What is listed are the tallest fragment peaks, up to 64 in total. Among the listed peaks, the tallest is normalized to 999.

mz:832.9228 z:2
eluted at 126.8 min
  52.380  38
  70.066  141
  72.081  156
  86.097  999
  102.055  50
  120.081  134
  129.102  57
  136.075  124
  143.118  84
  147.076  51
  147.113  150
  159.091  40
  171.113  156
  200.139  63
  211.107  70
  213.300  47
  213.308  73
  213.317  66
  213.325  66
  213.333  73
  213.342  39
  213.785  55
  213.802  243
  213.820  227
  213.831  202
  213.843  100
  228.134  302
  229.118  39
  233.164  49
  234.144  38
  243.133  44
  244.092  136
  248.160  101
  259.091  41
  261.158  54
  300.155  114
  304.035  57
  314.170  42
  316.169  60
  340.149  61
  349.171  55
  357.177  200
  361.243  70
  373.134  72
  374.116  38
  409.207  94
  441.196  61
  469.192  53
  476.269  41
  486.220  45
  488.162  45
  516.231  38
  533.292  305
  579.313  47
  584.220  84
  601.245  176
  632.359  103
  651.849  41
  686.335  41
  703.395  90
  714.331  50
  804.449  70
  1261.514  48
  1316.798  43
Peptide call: INEEDIFTAVGDLTK
Conf.: near certain, 99%
Mods: none; Formula: C73H117N17O27; Monoisotopic mass: 1663.8305 Da; Cleavages seen: 13 of 14; Protein: Amidophosphoribosyltransferase (CNAG_02853, J9VMK7); Position in protein: 155-169; Residues the ladder does not order: I1-N2
Ion assignments:
72.081: Imm-V
86.097: Imm-L/I
102.055: Imm-E
120.081: Imm-F
129.102: y1-H2O
143.118: int(AV-CO)
147.113: y1
171.113: int(AV)
200.139: a2
211.107: b2-NH3
228.134: b2
229.118: int(DI)
233.164: int(IF-CO)
244.092: int(NE)
248.160: y2
259.091: int(EE)
261.158: int(IF)
340.149: b3-NH3
357.177: b3
361.243: y3
373.134: int(NEE)
374.116: int(EED)
469.192: b4-NH3
476.269: y4
486.220: b4
488.162: int(NEED)
533.292: y5
584.220: b5-NH3
601.245: b5
632.359: y6
686.335: a6
703.395: y7
714.331: b6
804.449: y8

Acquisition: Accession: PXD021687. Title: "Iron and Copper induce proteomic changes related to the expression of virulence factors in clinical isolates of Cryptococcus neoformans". This one is from Cryptococcus neoformans VNI. Conditions of this sample: strain: clinical isolate 2807 (VNI); material: cytoplasmic protein extract of yeast cells; medium: minimal medium. Digest: trypsin. Measurements were performed with Q Exactive HF as the instrument.